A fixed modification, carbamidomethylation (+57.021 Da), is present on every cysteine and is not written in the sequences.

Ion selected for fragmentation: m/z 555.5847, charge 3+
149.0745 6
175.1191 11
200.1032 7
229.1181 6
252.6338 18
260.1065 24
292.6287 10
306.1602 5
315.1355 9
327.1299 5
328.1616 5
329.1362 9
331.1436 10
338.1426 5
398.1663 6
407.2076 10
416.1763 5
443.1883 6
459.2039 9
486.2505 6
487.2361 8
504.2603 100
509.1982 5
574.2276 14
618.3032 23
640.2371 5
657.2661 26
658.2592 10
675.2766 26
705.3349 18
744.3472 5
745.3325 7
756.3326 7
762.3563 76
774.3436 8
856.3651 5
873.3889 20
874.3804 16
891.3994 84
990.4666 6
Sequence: MQAQDTVEGSNPTMR
Estimated confidence: 0.99
Chemical formula: C65H109N21O26S2
Calculated mass: 1663.7294 Da
Explained intensity: 88%
Backbone bonds with an ion: 13 of 14
Source protein: Mitochondrial carrier protein SCaMC-3L (SLC25A41, Q8N5S1)
Observed mass: 1663.732 Da
Order not fixed by the main ion series: M1-Q2
Matched peaks: y1 = 175.12; y2 = 306.16; y3 = 407.21; y4 = 504.26; y4++ = 252.63; y5 = 618.30; y6 = 705.33; y7 = 762.36; y8 = 891.40; y9 = 990.47; b2 = 260.11; b3 = 331.14; b4 = 459.20; b5 = 574.23; b6 = 675.28; b7 = 774.34; y4-H2O = 486.25; y4-NH3 = 487.24; y7-H2O = 744.35; y7-NH3 = 745.33; y8-H2O = 873.39; y8-NH3 = 874.38; b6-H2O = 657.27; b7-H2O = 756.33; QA internal = 200.10; VE internal = 229.12; QAQ internal = 328.16; AQDT internal = 416.18; QAQD internal = 443.19

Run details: The biological source of the sample is Homo sapiens. Protein cleavage by trypsin. Fragmentation was carried out by HCD.